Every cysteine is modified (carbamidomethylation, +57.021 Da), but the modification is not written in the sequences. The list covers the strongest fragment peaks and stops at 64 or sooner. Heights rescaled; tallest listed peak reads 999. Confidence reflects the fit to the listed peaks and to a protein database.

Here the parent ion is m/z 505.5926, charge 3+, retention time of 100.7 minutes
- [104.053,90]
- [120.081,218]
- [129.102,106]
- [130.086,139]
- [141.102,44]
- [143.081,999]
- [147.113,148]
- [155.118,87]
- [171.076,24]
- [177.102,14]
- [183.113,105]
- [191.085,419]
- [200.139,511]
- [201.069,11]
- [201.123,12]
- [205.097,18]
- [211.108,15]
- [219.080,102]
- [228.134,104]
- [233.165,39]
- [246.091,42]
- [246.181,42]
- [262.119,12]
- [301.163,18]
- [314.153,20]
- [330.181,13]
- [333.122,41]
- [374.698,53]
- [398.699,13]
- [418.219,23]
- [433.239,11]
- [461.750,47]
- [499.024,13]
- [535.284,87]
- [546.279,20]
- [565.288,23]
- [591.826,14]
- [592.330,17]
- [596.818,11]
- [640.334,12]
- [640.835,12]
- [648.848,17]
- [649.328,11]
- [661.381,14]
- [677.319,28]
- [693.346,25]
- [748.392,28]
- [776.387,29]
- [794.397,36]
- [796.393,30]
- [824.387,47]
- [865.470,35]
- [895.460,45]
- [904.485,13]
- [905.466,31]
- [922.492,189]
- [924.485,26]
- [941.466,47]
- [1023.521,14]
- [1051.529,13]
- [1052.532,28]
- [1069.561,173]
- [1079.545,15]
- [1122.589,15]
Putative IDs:
* SMNIFGGFRQMVK (confident, 99%)
PTMs: none
Share of listed intensity explained: 59%
Bond coverage: 8 of 12
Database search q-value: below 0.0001
Source protein: Mitochondrial adenyl nucleotide antiporter SLC25A24 (Slc25a24, Q8BMD8)
Protein's organism: Mus musculus
Precursor neutral mass: 1513.756 Da
Peak labels: 200.139: internal-NI-CO, 191.085: a(2), 120.081: F immonium, 922.492: y(8), 1069.561: y(9), 147.113: y(1), 130.086: y(1)-NH3, 129.102: y(1)-H2O, 228.134: internal-NI, 219.080: b(2), 104.053: M immonium, 535.284: y(9)++, 461.750: y(8)++, 246.181: y(2), 246.091: internal-MN, 333.122: b(3), 865.470: y(7), 905.466: y(8)-NH3, 1052.532: y(9)-NH3, 418.219: internal-GGFR, 205.097: internal-FG, 648.848: y(11)++, 592.330: y(10)++ M+1, 591.826: y(10)++, 177.102: internal-FG-CO, 661.381: y(5), 640.835: y(11)-NH3++ M+1, 262.119: internal-FGG, 640.334: y(11)-NH3++, 201.069: b(2)-H2O, 433.239: y(7)++

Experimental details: Sample origin: Mus musculus. Sample conditions: fraction: SAX fraction pH 11. Peptides were generated by digestion with trypsin. Precursors were fragmented using HCD.